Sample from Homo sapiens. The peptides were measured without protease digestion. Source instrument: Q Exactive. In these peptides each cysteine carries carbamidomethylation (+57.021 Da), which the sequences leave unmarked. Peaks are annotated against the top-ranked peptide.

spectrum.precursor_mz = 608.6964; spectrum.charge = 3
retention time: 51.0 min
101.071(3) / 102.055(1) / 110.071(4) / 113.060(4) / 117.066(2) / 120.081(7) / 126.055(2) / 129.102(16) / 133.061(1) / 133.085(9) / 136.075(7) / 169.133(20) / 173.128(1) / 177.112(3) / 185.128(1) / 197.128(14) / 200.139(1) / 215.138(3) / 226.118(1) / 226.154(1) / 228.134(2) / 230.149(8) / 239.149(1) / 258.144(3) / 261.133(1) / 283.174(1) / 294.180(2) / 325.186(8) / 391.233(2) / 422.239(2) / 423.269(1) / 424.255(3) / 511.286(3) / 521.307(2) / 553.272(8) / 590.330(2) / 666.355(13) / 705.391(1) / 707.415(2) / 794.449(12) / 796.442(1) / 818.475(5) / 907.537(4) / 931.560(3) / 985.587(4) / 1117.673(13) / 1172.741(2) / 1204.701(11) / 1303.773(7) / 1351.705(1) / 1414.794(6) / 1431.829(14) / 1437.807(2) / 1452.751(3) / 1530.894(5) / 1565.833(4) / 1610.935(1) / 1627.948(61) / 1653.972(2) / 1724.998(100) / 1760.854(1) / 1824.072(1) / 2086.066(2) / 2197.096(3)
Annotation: 101.07 -> immonium Q | 136.08 -> immonium Y | 169.13 -> a_2 | 197.13 -> b_2 | 200.14 -> internal VQ-28 | 228.13 -> internal VQ | 294.18 -> b_3 | 325.19 -> internal PVQ | 422.24 -> internal PPVQ | 424.26 -> internal PVQV | 511.29 -> internal PVQVS | 521.31 -> b_5 | 553.27 -> y_5 | 666.36 -> y_6 | 794.45 -> y_7 | 907.54 -> y_8 | 1117.67 -> y_10 | 1204.70 -> y_11 | 1303.77 -> y_12 | 1414.79 -> y_13-17 | 1431.83 -> y_13 | 1530.89 -> y_14 | 1610.94 -> y_15-17 | 1627.95 -> y_15 | 1725.00 -> y_16 | 1824.07 -> precursor
Interpretation: VPPVQVSPLIKLGRYSA
Confidence in the match: very high
Close rivals: none
Mods: none | Elemental formula: C85H142N22O22 | Bond coverage: 11 of 16 | Taxon: Homo sapiens | Neutral mass: 1823.067 Da | Residues the ladder does not order: P8-L9, G13-A17